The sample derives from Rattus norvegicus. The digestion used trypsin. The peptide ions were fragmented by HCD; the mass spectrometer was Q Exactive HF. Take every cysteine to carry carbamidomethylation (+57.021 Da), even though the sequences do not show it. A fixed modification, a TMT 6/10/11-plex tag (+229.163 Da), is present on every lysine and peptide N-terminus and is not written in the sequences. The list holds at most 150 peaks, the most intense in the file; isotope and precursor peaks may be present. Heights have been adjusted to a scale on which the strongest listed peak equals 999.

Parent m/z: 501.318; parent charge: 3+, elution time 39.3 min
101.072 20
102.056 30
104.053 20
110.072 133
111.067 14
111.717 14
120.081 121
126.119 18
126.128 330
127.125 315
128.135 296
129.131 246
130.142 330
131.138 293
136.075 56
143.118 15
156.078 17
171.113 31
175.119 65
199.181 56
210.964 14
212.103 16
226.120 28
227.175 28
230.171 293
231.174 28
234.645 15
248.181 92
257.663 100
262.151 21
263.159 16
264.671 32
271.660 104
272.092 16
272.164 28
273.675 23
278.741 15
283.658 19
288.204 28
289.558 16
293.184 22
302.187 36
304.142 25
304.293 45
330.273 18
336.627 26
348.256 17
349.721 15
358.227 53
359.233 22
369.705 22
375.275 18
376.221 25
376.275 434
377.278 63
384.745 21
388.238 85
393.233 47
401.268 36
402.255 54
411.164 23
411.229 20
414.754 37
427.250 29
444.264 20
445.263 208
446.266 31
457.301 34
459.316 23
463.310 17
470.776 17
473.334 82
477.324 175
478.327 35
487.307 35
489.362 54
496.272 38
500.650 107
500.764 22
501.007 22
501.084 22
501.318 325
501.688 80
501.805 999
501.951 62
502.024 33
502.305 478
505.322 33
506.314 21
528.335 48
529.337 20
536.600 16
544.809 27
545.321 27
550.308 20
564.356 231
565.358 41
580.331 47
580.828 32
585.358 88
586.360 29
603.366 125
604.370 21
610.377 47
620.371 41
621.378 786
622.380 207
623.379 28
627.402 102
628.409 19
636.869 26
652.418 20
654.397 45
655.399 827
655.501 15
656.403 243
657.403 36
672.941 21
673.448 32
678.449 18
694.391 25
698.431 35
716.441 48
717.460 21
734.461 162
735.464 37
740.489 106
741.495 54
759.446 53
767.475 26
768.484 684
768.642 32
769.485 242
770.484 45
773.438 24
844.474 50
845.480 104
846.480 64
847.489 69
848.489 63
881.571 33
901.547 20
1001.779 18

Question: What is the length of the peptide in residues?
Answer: 10 residues in total.

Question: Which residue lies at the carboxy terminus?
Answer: K (lysine).

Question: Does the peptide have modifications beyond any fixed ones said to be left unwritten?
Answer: No, nothing to report.

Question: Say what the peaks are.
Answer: 376.275 [y1 +K]; 477.324 [y2 +T]; 564.356 [y3 +S]; 621.378 [y4 +G]; 734.461 [y5 +I]; 358.227 [b1 +Q]; 445.263 [b2 +S]; 655.399 [b4 +PL]; 768.484 [b5 +L]; 881.571 [b6 +I]; 459.316 [y2-H2O]; 273.675 [y3-H2O++]; 603.366 [y4-H2O]; 302.187 [y4-H2O++]; 427.250 [b2-H2O]; 627.402 [a4]; 740.489 [a5]; 501.318 [p+++]; 143.118 [internal-IG-CO]; 171.113 [internal-IG]; 199.181 [internal-LL-CO]; 227.175 [internal-LL]; 101.072 [immonium Q]; 230.171 [whole tag]; 126.119 [reporter]; 126.128 [reporter]; 127.125 [reporter]; 128.135 [reporter]; 129.131 [reporter]; 130.142 [reporter]; 131.138 [reporter]; 231.174 [whole tag 13C]; 359.233 [b1 13C]; 377.278 [y1 13C]; 446.266 [b2 13C]; 478.327 [y2 13C]; 565.358 [y3 13C]; 604.370 [y4-H2O 13C]; 622.380 [y4 13C]; 623.379 [y4 13C2]; 628.409 [a4 13C]; 656.403 [b4 13C]; 657.403 [b4 13C2]; 735.464 [y5 13C]; 741.495 [a5 13C]; 769.485 [b5 13C]; 770.484 [b5 13C2]

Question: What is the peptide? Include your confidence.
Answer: QSPLLIGSTK
Probability correct: 0.99